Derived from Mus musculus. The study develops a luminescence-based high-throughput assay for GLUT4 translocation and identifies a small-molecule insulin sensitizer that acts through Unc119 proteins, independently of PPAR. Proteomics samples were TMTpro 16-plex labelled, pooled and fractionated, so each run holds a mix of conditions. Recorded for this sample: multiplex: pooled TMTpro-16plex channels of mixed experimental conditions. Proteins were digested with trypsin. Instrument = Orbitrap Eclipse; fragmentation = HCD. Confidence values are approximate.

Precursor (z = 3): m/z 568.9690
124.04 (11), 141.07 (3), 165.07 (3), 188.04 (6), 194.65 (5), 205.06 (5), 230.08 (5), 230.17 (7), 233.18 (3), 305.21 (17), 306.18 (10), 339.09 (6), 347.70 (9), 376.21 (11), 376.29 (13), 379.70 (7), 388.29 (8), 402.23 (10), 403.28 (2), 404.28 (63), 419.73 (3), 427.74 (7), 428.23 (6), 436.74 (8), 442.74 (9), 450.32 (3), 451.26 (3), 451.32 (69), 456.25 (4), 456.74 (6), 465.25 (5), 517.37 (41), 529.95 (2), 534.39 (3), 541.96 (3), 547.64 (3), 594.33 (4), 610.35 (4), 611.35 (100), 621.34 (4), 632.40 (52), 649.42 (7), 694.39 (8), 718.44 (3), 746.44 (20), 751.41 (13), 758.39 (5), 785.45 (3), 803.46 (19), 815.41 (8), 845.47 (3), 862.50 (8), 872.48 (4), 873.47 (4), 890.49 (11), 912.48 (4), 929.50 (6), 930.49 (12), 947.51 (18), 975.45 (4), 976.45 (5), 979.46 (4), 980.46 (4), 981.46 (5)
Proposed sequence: (+304.21)-VIDNGSGM(+15.99)C(+57.02)K(+304.21)
Estimated confidence: 0.99
Formula: C58[13C]14H123N15[15N]4O23S2
Precursor mass error: +1.2 ppm
Cleavages seen: 9 of 9
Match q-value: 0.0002
Species: Mus musculus
Termini: one end was not made by the enzyme
Order not fixed by the main ion series: none
Annotation:
124.04 11 none
141.07 3 none
165.07 3 none
188.04 6 none
194.65 5 none
205.06 5 int GM(+15.99)
230.08 5 int DN
230.17 7 none
233.18 3 none
305.21 17 tag ion
306.18 10 y2++
339.09 6 none
347.70 9 y3-CH4SO++
376.21 11 none
376.29 13 a1
379.70 7 y3++
388.29 8 none
402.23 10 none
403.28 2 none
404.28 63 b1
419.73 3 none
427.74 7 none
428.23 6 none
436.74 8 none
442.74 9 none
450.32 3 none
451.26 3 none
451.32 69 y1
456.25 4 none
456.74 6 none
465.25 5 none
517.37 41 b2
529.95 2 none
534.39 3 none
541.96 3 none
547.64 3 parent-CH4SO+++
594.33 4 y2-NH3
610.35 4 none
611.35 100 y2
621.34 4 none
632.40 52 b3
649.42 7 none
694.39 8 y3-CH4SO
718.44 3 a4
746.44 20 b4
751.41 13 y4-CH4SO
758.39 5 y3
785.45 3 b5-H2O
803.46 19 b5
815.41 8 y4
845.47 3 none
862.50 8 a6
872.48 4 b6-H2O
873.47 4 b6-NH3
890.49 11 b6
912.48 4 none
929.50 6 b7-H2O
930.49 12 b7-NH3
947.51 18 b7
975.45 4 none
976.45 5 none
979.46 4 none
980.46 4 none
981.46 5 none